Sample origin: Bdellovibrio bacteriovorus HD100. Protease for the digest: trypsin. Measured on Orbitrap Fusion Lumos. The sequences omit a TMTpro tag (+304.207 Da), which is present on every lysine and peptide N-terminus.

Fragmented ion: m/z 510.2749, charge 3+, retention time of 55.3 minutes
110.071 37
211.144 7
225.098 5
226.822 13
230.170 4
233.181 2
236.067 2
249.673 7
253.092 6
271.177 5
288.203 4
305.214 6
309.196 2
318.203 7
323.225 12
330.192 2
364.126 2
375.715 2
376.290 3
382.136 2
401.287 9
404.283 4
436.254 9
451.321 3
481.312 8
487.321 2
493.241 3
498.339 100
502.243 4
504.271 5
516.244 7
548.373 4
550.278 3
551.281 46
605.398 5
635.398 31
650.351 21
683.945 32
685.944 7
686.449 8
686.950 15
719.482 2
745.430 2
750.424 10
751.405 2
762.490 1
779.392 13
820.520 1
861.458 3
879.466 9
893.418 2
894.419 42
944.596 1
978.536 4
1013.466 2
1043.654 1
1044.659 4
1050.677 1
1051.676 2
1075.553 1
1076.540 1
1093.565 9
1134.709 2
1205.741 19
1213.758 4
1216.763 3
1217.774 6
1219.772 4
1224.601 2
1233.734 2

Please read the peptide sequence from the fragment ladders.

Precursor at m/z 510.2749 and 3+, hence neutral mass 1527.803 Da.

Reading from the C-terminal end, the y series starts at water plus a proton (19.018):
y2 288.203: +269.185 = tentatively L/I + R, order unknown
y3 401.287: +113.084 = L/I
y4 498.339: +97.052 = P
y5 635.398: +137.059 = H
y6 750.424: +115.026 = D
y7 879.466: +129.042 = E
y8 978.536: +99.070 = V
y9 1093.565: +115.029 = D
End of the y ladder to MH+: 435.25 = M with the terminal +304.21

b series from the N-terminal end, starting value H+ (1.007):
b1 436.254: +435.247 = M with the terminal +304.21
b2 551.281: +115.027 = D
b3 650.351: +99.070 = V
b4 779.392: +129.041 = E
b5 894.419: +115.027 = D

Putting the steps together: MDVEDHPL<gap 269.185>. This is not a full sequence. Mass does not tell L from I, so L stands for either.

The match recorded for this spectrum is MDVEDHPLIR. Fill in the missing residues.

IR accounts for the 269.185 gap (calc. 269.185).
Calculated mass 1527.804 Da; observed 1527.803 Da.

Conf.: 0.99
Ion assignments:
ion	m/z
immonium H	110.071
int(PL)	211.144
int(DH-28)	225.098
y4^2	249.673
int(DH)	253.092
y2-17	271.177
y2	288.203
tag ion	305.214
y5^2	318.203
int(EDH-18)	364.126
y6^2	375.715
int(EDH)	382.136
y3	401.287
b1	436.254
y4-17	481.312
y4	498.339
precursor-18^3	504.271
b6^2	516.244
b2	551.281
y5	635.398
b3	650.351
y6	750.424
b4	779.392
y7-18	861.458
y7	879.466
b5	894.419
y8	978.536
b6-18	1013.466
y9-18	1075.553
y9-17	1076.540
y9	1093.565